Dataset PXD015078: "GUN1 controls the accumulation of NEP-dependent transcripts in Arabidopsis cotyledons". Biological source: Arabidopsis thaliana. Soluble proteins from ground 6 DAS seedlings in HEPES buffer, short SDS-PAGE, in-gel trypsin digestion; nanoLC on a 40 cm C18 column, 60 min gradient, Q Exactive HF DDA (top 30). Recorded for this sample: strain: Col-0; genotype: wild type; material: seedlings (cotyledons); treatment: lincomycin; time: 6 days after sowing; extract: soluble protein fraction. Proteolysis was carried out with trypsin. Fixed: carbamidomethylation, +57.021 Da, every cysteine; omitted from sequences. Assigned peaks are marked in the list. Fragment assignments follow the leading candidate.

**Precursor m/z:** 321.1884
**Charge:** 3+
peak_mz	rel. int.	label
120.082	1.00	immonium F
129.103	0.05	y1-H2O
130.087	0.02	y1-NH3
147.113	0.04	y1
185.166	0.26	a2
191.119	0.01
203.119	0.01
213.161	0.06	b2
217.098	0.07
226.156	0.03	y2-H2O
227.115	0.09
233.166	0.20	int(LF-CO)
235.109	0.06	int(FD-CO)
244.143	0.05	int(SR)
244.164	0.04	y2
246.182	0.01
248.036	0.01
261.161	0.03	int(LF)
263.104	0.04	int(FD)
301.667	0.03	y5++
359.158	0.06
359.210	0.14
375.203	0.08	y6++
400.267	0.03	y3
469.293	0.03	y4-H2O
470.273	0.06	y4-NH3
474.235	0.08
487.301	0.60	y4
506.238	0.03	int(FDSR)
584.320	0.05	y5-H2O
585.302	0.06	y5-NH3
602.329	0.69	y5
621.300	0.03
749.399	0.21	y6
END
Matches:
#1 VLFDSRPK (confidence 99%)
Modifications: none; Mass error: +4.3 ppm; Explained intensity: 88%; Bond coverage: 6 of 7; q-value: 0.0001